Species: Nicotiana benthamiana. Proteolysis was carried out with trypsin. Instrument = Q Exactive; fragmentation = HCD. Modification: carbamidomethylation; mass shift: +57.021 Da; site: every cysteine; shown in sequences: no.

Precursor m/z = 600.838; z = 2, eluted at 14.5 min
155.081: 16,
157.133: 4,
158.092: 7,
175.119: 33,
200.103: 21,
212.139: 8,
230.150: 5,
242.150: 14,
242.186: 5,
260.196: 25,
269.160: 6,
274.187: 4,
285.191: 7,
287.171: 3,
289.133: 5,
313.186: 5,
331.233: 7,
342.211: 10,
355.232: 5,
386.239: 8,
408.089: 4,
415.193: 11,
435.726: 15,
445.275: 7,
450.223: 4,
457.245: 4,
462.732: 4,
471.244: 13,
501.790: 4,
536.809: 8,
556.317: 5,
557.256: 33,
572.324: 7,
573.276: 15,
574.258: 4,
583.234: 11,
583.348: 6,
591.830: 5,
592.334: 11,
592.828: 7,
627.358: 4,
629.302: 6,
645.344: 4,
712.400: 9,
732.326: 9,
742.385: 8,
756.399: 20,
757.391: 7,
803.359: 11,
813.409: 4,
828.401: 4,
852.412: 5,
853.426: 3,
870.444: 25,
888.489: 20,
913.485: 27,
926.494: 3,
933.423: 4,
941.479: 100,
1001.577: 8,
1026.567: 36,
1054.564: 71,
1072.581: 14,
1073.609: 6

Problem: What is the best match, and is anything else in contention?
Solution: GAAISRAENALK
Assignment confidence: 99%

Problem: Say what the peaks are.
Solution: b10 at 941.479, b11 at 1054.564, a11 at 1026.567, a10 at 913.485, b9 at 870.444, y2 at 260.196, b3 at 200.103, b8 at 756.399, y8 at 888.489, b9^2+ at 435.726, b10^2+ at 471.244, y9 at 1001.577, y10^2+ at 536.809, y3 at 331.233, y11^2+ at 572.324, y4 at 445.275, a4 at 285.191, b6 at 556.317, y2-18 at 242.186, b4 at 313.186, p-18^2+ at 591.830, b10-17^2+ at 462.732, b7 at 627.358

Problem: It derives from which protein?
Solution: 2-hydroxyacyl-CoA lyase (LOC104211662, A0A1U7V9V6, Nicotiana sylvestris), residues 209 to 220; number of other genes with the same peptide: 1.

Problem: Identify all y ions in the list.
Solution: y2, y3, y4, y8, y9, y10 and y11.